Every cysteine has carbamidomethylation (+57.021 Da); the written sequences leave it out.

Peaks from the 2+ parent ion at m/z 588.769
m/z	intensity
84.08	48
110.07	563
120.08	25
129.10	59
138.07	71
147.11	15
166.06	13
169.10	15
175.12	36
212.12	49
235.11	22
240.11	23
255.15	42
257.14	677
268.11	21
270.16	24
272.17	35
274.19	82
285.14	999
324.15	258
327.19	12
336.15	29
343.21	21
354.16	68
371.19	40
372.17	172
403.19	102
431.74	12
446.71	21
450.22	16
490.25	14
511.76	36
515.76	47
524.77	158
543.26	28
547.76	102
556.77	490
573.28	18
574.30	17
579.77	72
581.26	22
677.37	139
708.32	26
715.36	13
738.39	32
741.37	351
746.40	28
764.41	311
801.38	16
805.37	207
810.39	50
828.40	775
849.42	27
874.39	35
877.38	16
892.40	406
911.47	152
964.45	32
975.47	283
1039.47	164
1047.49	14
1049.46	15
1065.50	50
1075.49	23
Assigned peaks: no assignments
Proposed peptide: not identified
Precursor neutral mass: 1175.523 Da

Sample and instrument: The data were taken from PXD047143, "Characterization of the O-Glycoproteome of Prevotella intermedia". Species of origin: Prevotella intermedia ATCC 25611 = DSM 20706. Peptides were produced with trypsin as the protease. Measurements were performed with Orbitrap Fusion Lumos as the instrument.